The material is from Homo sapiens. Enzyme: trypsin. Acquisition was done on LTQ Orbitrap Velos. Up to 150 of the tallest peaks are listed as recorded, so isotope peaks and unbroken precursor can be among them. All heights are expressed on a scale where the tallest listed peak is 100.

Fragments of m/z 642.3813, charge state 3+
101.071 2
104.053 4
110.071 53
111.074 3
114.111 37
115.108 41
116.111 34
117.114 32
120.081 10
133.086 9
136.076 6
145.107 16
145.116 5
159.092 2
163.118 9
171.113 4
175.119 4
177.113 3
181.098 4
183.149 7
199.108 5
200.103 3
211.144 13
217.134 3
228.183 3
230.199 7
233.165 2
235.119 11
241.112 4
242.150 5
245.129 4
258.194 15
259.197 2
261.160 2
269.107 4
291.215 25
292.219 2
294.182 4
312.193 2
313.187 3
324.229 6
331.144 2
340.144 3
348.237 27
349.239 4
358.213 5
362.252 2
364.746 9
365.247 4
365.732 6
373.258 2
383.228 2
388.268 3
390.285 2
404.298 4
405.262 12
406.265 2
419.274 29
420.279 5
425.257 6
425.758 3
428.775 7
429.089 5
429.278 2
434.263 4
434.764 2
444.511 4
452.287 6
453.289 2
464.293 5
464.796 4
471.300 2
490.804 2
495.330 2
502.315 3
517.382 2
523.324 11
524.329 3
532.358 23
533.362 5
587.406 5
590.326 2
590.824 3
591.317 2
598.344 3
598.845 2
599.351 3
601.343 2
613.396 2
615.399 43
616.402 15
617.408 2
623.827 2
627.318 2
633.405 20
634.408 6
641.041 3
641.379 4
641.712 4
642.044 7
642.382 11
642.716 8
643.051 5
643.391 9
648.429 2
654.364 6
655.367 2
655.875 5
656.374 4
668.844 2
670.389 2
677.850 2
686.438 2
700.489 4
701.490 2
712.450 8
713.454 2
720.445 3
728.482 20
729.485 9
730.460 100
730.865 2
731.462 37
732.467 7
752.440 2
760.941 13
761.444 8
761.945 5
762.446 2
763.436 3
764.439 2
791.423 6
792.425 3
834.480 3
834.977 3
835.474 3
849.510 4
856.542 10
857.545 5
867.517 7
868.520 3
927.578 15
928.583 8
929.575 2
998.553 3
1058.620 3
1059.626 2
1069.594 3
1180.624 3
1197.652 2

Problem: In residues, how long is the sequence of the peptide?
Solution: A total of 15 residues.

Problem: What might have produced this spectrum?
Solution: [+144.1021]-LFPLIQAMHPTLAGK[+144.1021] (near certain)

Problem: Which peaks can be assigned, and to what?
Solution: 291.22 y1 +K[+144.1021], 348.24 y2 +G, 419.27 y3 +A, 532.36 y4 +L, 633.41 y5 +T, 730.46 y6 +P, 365.73 y6 2+, 867.52 y7 +H, 434.26 y7 2+, 998.55 y8 +M, 1069.59 y9 +A, 1197.65 y10 +Q, 655.88 y11 2+ +I, 760.94 y13 2+ +PL, 834.48 y14 2+ +F, 258.19 b1 +[+144.1021]-L, 405.26 b2 +F, 502.32 b3 +P, 615.40 b4 +L, 728.48 b5 +I, 856.54 b6 +Q, 927.58 b7 +A, 1058.62 b8 +M, 598.34 b9 2+ +H, 712.45 y6-H2O, 849.51 y7-H2O, 425.26 y7-H2O 2+, 1180.62 y10-NH3, 590.33 y10-H2O 2+, 230.20 a1, 587.41 a4, 700.49 a5, 642.38 p 3+, 171.11 int(PT-CO), 181.10 int(PT-H2O), 183.15 int(PL-CO), 199.11 int(PT), 200.10 int(QA), 211.14 int(PL), 217.13 int(FP-CO), 235.12 int(HP), 241.11 int(MH-CO), 242.15 int(IQ), 245.13 int(FP), 269.11 int(MH), 294.18 int(PTL-H2O), 312.19 int(PTL), 313.19 int(IQA), 324.23 int(PLI), 331.14 int(QAM), 340.14 int(AMH), 358.21 int(FPL), 383.23 int(PTLA), 452.29 int(PLIQ), 471.30 int(FPLI), 523.32 int(PLIQA), 654.36 int(PLIQAM), 101.07 imm(Q), 104.05 imm(M), 110.07 imm(H), 120.08 imm(F), 114.11 tag reporter, 115.11 tag reporter, 116.11 tag reporter, 117.11 tag reporter, 111.07 imm(H) M+1, 259.20 b1 M+1, 292.22 y1 M+1, 349.24 y2 M+1, 406.27 b2 M+1, 420.28 y3 M+1, 425.76 y7-H2O 2+ M+1, 434.76 y7 2+ M+1, 453.29 int(PLIQ) M+1, 524.33 int(PLIQA) M+1, 533.36 y4 M+1, 590.82 y10-H2O 2+ M+1, 598.85 b9 2+ M+1, 616.40 b4 M+1, 617.41 b4 M+2, 634.41 y5 M+1, 642.72 p 3+ M+1, 643.05 p 3+ M+2, 643.39 p 3+ M+3, 655.37 int(PLIQAM) M+1, 656.37 y11 2+ M+1, 701.49 a5 M+1, 713.45 y6-H2O M+1, 729.49 b5 M+1, 731.46 y6 M+1, 732.47 y6 M+2, 761.44 y13 2+ M+1, 761.95 y13 2+ M+2, 762.45 y13 2+ M+3, 834.98 y14 2+ M+1, 835.47 y14 2+ M+2, 857.55 b6 M+1, 868.52 y7 M+1, 928.58 b7 M+1, 1059.63 b8 M+1

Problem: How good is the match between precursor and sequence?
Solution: Computed m/z 642.3810, giving +0.5 ppm error.

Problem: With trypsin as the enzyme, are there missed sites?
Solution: None.

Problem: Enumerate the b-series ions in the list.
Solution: b1, b2, b3, b4, b5, b6, b7, b8 and b9.